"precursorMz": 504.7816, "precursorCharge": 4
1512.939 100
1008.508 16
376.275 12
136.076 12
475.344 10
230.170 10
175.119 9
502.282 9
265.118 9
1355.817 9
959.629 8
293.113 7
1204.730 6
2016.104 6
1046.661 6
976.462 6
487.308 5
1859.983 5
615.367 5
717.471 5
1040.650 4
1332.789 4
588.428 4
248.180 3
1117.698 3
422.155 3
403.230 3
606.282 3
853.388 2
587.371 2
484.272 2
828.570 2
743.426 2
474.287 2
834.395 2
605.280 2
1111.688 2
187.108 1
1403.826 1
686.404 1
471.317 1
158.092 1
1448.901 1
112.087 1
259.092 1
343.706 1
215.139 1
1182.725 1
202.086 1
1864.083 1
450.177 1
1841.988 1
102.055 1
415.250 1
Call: [TMT6plex]-LQK[TMT6plex]PN[Deamidated]AAIRDC[Carbamidomethyl]DR, probability 80%
Measured neutral mass: 2015.097 Da
Ions assigned: 175.119 [y(1)], 450.177 [y(3)], 834.395 [y(6)], 976.462 [y(8)], 471.317 [b(2)], 828.570 [b(3)], 1040.650 [b(5)], 1111.688 [b(6)], 1182.725 [b(7)], 1841.988 [b(12)], 158.092 [y(1)-NH3], 2016.104 [parent], 112.087 [imm. R-NH3], 230.170 [whole tag]

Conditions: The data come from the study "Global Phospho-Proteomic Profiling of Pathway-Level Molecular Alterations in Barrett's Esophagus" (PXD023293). Sample source (organism): Homo sapiens. Experimental condition: material: esophageal biopsy; multiplexed: Barrett's esophagus, paired adjacent normal and non-Barrett's control biopsies. The protease used was trypsin. Recorded on Q Exactive HF-X. The software merged each recognised isotope cluster into one peak at charge 1.